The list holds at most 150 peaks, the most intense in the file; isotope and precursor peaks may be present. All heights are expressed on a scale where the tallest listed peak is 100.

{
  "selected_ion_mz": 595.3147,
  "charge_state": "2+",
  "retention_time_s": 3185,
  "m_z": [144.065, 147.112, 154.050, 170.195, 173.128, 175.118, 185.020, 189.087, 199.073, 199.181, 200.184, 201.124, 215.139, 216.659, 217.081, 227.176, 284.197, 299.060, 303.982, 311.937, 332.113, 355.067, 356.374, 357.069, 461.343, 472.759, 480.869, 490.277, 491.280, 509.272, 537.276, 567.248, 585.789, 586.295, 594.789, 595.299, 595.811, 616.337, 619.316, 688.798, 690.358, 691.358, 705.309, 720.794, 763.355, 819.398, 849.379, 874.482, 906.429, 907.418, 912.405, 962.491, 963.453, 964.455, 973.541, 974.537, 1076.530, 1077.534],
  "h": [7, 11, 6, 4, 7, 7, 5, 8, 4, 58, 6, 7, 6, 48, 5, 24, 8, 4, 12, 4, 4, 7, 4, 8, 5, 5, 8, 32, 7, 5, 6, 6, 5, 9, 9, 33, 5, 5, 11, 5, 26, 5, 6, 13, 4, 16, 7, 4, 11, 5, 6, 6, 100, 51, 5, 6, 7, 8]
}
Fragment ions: 175.12 y1 +R, 490.28 y4 +PAF, 619.32 y5 +E, 690.36 y6 +A, 819.40 y7 +E, 906.43 y8 +S, 963.45 y9 +G, 1076.53 y10 +L, 227.18 b2 +IL, 284.20 b3 +G, 199.18 a2, 189.09 int(SE-CO), 199.07 int(SE-H2O), 217.08 int(SE), 200.18 a2 isotope, 491.28 y4 isotope, 691.36 y6 isotope, 964.46 y9 isotope, 1077.53 y10 isotope
Peptide: ILGSEAEPAFR [very strong, 99%]
Molecular formula: C53H84N14O17 | Theoretical neutral mass: 1188.6139 Da | Bond coverage: 8 of 10 | Species: Bos taurus | Residues whose order the peaks leave open: P8-F10

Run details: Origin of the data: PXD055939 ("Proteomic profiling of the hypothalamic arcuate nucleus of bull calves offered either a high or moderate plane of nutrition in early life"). Source organism: Bos taurus. Experimental condition: material: hypothalamic arcuate nucleus. The proteins were cleaved with trypsin. Spectra were acquired by HCD fragmentation; the instrument was Q Exactive HF.